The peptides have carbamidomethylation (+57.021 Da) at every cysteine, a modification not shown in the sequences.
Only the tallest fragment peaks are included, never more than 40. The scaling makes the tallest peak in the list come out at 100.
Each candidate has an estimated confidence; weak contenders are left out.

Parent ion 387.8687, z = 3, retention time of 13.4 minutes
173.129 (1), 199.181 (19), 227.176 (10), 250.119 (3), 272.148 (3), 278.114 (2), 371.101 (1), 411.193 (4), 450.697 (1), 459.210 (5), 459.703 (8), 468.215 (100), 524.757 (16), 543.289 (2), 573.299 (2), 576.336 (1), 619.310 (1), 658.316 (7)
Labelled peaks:
543.289	y5
272.148	y5^2+
658.316	y6
411.193	y7^2+
468.215	y8^2+
524.757	y9^2+
227.176	b2
619.310	b5
459.210	y8-H2O^2+
459.703	y8-NH3^2+
199.181	a2
250.119	int(NY-CO)
278.114	int(NY)
Suggested sequence: LINYDTTHGK - 99%
PTMs: none
Monoisotopic mass: 1160.5826 Da
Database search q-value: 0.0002
From protein: Glyceraldehyde-3-phosphate dehydrogenase 2 (gapA2, P64180)
Residues: 44-53
Precursor neutral mass: 1160.584 Da
Residues whose order the peaks leave open: T6-K10

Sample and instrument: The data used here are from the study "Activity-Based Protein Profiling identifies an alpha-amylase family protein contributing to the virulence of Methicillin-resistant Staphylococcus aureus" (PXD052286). Source organism: Staphylococcus aureus. Live cells labelled with biotinylated probes (2 µM) or DMSO, lysed in RIPA, streptavidin enrichment, on-bead trypsin digestion, C18 cleanup; nanoLC C18 60 min gradient, Orbitrap Exploris 480 DDA Top20; Proteome Discoverer 2.5. Experimental condition: strain: USA300 JE2; material: cells; medium: tryptic soy agar with 100 mM MgCl2; time: 24 h growth; extract: streptavidin enrichment of probe-labelled proteins. Enzyme: trypsin. Fragmentation was carried out by CID.